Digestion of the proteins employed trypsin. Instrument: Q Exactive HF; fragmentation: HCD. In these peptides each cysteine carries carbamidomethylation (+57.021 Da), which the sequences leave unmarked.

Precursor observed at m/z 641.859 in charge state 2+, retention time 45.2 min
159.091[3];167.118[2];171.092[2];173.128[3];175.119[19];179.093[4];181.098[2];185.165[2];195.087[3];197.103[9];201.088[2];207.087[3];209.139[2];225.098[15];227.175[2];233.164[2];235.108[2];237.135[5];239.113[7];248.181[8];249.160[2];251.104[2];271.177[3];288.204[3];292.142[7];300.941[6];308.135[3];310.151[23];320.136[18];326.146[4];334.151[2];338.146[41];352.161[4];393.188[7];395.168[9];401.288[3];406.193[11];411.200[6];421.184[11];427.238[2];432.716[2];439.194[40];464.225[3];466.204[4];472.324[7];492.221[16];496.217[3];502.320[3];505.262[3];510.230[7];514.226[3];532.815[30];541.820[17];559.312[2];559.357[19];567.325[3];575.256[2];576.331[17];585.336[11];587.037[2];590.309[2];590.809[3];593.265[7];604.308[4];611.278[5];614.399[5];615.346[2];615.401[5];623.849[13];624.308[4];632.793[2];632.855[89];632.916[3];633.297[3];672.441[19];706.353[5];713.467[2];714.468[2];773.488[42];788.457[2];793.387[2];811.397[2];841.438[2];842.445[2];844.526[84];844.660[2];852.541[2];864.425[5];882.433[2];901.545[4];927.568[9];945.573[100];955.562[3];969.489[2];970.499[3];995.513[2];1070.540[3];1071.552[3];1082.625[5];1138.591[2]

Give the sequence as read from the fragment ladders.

The precursor appears at m/z 641.859 with charge 2+; its neutral mass is 1281.703 Da.

y ions read from the C-terminal end; the starting point is water plus a proton (19.018):
y1 175.119: +156.101 = R
y2 288.204: +113.085 = L/I
y3 401.288: +113.084 = L/I
y4 472.324: +71.036 = A
y5 559.357: +87.033 = S
y6 672.441: +113.084 = L/I
y7 773.488: +101.047 = T
y8 844.526: +71.038 = A
y9 945.573: +101.047 = T
y10 1082.625: +137.052 = H
From: last y ion; to: whole peptide (MH+); difference: 200.09 = a mass that would fit A + E

b-ion ladder, read starting at the N-terminus, from a single proton (1.007):
b2 201.088: +200.081 = a mass that would fit A + E
b3 338.146: +137.058 = H
b4 439.194: +101.048 = T
b5 510.230: +71.036 = A
b6 611.278: +101.048 = T
b8 811.397: +200.119 = a mass that would fit L/I + S, or T + V
b9 882.433: +71.036 = A
b10 995.513: +113.080 = L/I
Last b ion to MH+ minus water: 269.19 = a mass that would fit L/I + R

What the steps support is (200.081 Da)HTATLSALLR; they leave the rest open. Each L may be isoleucine.

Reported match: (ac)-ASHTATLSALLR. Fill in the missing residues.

(ac)-AS weighs 200.080, for the gap of 200.081.
Its calculated mass is 1281.704 Da, and the precursor gives 1281.703.

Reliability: very high, 99%
Ions assigned:
m/z 175.12: y1
m/z 288.20: y2
m/z 401.29: y3
m/z 472.32: y4
m/z 559.36: y5
m/z 672.44: y6
m/z 773.49: y7
m/z 844.53: y8
m/z 945.57: y9
m/z 1082.63: y10
m/z 541.82: y10^2+
m/z 585.34: y11^2+
m/z 201.09: b2
m/z 338.15: b3
m/z 439.19: b4
m/z 510.23: b5
m/z 611.28: b6
m/z 811.40: b8
m/z 882.43: b9
m/z 995.51: b10
m/z 271.18: y2-NH3
m/z 927.57: y9-H2O
m/z 532.82: y10-H2O^2+
m/z 576.33: y11-H2O^2+
m/z 320.14: b3-H2O
m/z 421.18: b4-H2O
m/z 492.22: b5-H2O
m/z 593.27: b6-H2O
m/z 706.35: b7-H2O
m/z 793.39: b8-H2O
m/z 864.43: b9-H2O
m/z 432.72: b9-H2O^2+
m/z 310.15: a3
m/z 411.20: a4
m/z 632.86: parent-H2O^2+
m/z 197.10: internal SH-CO
m/z 207.09: internal SH-H2O
m/z 225.10: internal SH
m/z 227.18: internal LL
m/z 239.11: internal HT
m/z 308.14: internal SHT-H2O
m/z 326.15: internal SHT